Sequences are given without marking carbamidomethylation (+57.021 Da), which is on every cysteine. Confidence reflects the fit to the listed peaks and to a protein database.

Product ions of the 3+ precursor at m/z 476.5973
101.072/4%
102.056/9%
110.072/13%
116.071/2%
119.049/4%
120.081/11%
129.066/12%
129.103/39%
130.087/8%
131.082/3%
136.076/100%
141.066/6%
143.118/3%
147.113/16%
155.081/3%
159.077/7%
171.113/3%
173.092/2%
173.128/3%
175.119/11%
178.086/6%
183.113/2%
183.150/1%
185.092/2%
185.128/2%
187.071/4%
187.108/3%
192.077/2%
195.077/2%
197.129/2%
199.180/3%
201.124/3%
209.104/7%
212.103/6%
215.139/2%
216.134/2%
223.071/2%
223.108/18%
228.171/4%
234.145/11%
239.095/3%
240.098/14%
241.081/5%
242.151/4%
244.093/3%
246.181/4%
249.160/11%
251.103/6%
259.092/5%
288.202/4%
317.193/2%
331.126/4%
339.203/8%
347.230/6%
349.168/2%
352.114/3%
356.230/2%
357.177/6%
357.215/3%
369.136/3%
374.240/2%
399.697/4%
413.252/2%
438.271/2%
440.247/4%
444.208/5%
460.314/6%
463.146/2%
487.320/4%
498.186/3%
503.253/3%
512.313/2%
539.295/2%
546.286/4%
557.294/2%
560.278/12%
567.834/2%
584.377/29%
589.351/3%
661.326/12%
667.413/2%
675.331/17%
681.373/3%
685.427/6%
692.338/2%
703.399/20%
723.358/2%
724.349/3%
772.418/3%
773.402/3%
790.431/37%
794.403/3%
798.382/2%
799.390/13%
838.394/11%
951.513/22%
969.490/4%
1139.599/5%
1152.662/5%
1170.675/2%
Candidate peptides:
1. EQEEVKTPLQVK - 99%
Mods: none
Calculated monoisotopic mass: 1426.7668 Da
Bonds covered: 7 of 11
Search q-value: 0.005
Organism: Trypanosoma brucei
Neutral mass: 1426.770 Da
Order taken from the database: E1-Q2, E3-K6
Matched peaks: 147.113 is y1; 246.181 is y2; 374.240 is y3; 487.320 is y4; 584.377 is y5; 685.427 is y6; 1170.675 is y10; 129.103 is y1-H2O; 130.087 is y1-NH3; 228.171 is y2-H2O; 356.230 is y3-H2O; 357.215 is y3-NH3; 667.413 is y6-H2O; 512.313 is y9-H2O²⁺; 1152.662 is y10-H2O; 240.098 is b2-H2O; 241.081 is b2-NH3; 498.186 is b4-H2O; 102.056 is a1; 101.072 is Imm-Q

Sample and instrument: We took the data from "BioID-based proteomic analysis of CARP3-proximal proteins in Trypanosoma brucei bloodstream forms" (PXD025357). Organism of origin: Trypanosoma brucei. Recorded for this sample: material: cells; time: bloodstream form. The protease used was trypsin. Data acquired on Q Exactive. Processing: isotope clusters collapsed and converted to charge 1; other peaks left as measured.